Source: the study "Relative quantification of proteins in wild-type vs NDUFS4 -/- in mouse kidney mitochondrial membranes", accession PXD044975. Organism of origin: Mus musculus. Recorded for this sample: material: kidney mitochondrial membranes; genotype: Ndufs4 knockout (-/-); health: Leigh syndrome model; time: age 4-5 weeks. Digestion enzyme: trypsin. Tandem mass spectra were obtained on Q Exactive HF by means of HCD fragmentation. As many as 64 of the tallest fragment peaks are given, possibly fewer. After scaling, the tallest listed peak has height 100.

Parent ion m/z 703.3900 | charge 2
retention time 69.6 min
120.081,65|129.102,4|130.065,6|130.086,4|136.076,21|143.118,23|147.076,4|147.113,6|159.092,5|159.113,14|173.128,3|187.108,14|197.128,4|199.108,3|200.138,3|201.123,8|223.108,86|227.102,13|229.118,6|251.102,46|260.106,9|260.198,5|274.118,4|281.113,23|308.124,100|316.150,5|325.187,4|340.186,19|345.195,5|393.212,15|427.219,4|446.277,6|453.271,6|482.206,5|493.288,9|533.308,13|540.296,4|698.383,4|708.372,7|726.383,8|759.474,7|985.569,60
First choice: SYGIPELLSWLK (firm)
Modified residues: none
Elemental formula: C68H104N14O18
Theoretical neutral mass: 1404.7653 Da
Mass error: +0.1 ppm
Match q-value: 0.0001
Precursor neutral mass: 1404.765 Da
Fragment assignments:
129.10: y1-H2O
130.09: y1-NH3
136.08: imm. Y
147.11: y1
159.09: imm. W
173.13: internal LS-CO
199.11: internal PE-CO
201.12: internal LS
223.11: a2
227.10: internal PE
251.10: b2
260.20: y2
274.12: internal SW
308.12: b3
340.19: internal IPE
446.28: y3
453.27: internal IPEL
493.29: y8 2+
533.31: y4
726.38: internal PELLSW
759.47: y6
985.57: y8